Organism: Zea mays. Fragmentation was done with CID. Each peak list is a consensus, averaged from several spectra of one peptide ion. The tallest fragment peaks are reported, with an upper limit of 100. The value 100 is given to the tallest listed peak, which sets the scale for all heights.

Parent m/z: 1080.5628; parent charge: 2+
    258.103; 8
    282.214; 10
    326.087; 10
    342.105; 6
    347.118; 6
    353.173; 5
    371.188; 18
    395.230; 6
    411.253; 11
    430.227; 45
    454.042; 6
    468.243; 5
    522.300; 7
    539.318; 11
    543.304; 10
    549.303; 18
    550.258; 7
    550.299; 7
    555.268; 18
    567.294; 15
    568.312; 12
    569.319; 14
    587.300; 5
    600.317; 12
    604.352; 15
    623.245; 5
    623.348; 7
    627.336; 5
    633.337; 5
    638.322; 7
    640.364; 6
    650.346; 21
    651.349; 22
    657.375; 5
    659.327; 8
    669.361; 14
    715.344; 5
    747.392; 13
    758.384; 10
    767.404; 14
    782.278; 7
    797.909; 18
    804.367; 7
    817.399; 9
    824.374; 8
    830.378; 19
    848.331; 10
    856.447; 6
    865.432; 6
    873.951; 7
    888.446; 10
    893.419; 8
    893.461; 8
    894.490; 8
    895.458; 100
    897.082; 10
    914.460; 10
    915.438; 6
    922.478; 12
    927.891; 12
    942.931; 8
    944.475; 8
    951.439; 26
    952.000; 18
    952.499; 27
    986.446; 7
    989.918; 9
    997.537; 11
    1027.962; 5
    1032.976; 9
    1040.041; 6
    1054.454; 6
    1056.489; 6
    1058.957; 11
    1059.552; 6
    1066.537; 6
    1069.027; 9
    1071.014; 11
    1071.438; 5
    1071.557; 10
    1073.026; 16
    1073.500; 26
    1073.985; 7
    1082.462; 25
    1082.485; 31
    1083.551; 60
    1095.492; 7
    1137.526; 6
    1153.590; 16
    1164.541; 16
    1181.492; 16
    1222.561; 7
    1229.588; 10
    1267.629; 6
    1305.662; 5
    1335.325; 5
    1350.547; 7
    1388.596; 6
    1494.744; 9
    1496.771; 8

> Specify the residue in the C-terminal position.
It is lysine (K).

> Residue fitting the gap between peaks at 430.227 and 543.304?
Observed 113.077, residue mass 113.084, matched to leucine or isoleucine (L/I).

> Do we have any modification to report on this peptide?
Modifications to report: none.

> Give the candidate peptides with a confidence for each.
  EQLPVTPQNPILDDGLPGEK (confidence 99%)

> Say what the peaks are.
- y4, 430.23
- y5, 543.30
- y6, 600.32
- y7, 715.34
- y8, 830.38
- y11, 1153.59
- y12, 1267.63
- y17^2+, 895.46
- y18^2+, 952.00
- b2, 258.10
- b3, 371.19
- b4, 468.24
- b5, 567.29
- b8, 893.46
- b3-H2O, 353.17
- b5-H2O, 549.30
- b6-H2O, 650.35
- b7-H2O, 747.39
- a5, 539.32
- prec-H2O^2+, 1071.56
- int LPVT, 411.25
- b5-H2O M+1, 550.30
- y18^2+ M+1, 952.50

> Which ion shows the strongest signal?
You are looking at y17^2+ at m/z 895.458, which corresponds to the last 17 residues (PVTPQNPILDDGLPGEK), charge 2+.

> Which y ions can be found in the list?
y4, y5, y6, y7, y8, y11, y12, y17 and y18.

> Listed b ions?
b2, b3, b4, b5 and b8.